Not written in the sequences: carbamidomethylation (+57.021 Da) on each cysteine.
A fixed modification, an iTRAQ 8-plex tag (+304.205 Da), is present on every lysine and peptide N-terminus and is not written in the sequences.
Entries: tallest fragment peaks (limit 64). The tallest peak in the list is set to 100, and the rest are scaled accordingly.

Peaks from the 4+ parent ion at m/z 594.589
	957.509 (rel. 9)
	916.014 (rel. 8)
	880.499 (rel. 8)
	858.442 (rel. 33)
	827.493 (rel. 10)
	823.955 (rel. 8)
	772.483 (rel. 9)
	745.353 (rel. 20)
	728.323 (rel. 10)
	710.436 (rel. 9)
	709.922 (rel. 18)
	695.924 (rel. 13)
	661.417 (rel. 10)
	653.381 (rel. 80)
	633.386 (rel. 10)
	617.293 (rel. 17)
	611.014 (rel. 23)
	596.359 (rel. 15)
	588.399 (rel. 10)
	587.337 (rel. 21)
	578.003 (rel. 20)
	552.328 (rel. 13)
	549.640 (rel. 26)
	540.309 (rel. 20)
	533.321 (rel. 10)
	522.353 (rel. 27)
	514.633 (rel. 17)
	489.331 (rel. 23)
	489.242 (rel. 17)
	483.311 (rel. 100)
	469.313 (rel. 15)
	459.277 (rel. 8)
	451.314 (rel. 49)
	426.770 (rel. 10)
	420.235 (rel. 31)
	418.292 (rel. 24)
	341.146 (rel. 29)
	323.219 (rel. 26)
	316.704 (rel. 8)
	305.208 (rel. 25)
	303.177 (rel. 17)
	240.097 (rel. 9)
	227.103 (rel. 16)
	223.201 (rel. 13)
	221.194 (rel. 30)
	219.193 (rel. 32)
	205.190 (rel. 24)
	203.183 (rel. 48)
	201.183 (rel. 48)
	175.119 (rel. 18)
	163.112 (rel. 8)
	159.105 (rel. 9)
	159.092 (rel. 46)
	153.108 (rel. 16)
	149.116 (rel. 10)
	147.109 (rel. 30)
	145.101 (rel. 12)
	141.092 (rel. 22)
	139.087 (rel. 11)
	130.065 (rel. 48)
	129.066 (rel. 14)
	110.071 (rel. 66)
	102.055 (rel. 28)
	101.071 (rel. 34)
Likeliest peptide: DLKPENIVLQQGEQR, firm, 99%
Mods: only the fixed ones
Elemental formula: C89[13C]14H175N29[15N]2O32
Intensity explained: 36%
Neutral mass: 2374.327 Da
Residues whose order the peaks leave open: P4-E5, G12-E13
Ion assignments: b3++ (483.311), b6++ (653.381), imm Q (101.071), y7 (858.442), b1 (420.235), int PEN (341.146), imm E (102.055), whole tag (305.208), y6 (745.353), b7++ (709.922), y1 (175.119), y2 (303.177), y5 (617.293), y4 (489.242), b5++ (596.359), y6-NH3 (728.323), b2 (533.321), int LKPE (772.483), y8 (957.509)

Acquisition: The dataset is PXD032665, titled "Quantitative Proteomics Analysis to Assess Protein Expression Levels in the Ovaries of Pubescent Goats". The material is from Capra hircus. Sample details: strain: Anhui white goat; material: ovary; itraq mix: prepubertal and pubertal ovaries. Digestion: trypsin. The instrument in this experiment was Q Exactive HF.